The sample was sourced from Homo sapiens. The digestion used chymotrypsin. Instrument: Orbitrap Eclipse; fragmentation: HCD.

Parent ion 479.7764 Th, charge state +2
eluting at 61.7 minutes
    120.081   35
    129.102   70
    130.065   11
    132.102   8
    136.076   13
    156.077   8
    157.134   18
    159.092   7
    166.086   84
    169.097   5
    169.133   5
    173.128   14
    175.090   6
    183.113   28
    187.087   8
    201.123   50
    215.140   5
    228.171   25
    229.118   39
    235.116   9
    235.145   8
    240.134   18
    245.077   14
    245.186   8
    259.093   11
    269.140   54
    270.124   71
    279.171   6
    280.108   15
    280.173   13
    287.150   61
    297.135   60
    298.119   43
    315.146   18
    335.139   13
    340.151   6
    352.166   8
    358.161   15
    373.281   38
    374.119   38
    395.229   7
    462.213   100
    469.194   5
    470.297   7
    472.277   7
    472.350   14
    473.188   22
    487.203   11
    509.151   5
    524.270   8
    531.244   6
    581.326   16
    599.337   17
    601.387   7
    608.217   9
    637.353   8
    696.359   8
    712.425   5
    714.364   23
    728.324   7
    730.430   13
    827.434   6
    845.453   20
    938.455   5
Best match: LDEEVKLI
P(correct): 0.99
Competing matches: none
Modified residues: none; Calculated monoisotopic mass: 957.5383 Da; Error: -0.0 ppm; Explained intensity: 26%; Backbone bonds with an ion: 7 of 7; Protein match: Ferritin light chain (FTL, P02792); Protein positions: 135-142; Cleavage: one end was not made by the enzyme; Residues whose order the peaks leave open: none
Ions assigned: 132.102 [y1]; 201.123 [a2]; 229.118 [b2]; 245.186 [y2]; 340.151 [b3-H2O]; 358.161 [b3]; 373.281 [y3]; 374.119 [int(DEE)]; 469.194 [b4-H2O]; 470.297 [int(EVKL)]; 472.350 [y4]; 473.188 [int(DEEV)]; 487.203 [b4]; 601.387 [y5]; 696.359 [b6-H2O]; 712.425 [y6-H2O]; 714.364 [b6]; 730.430 [y6]; 845.453 [y7]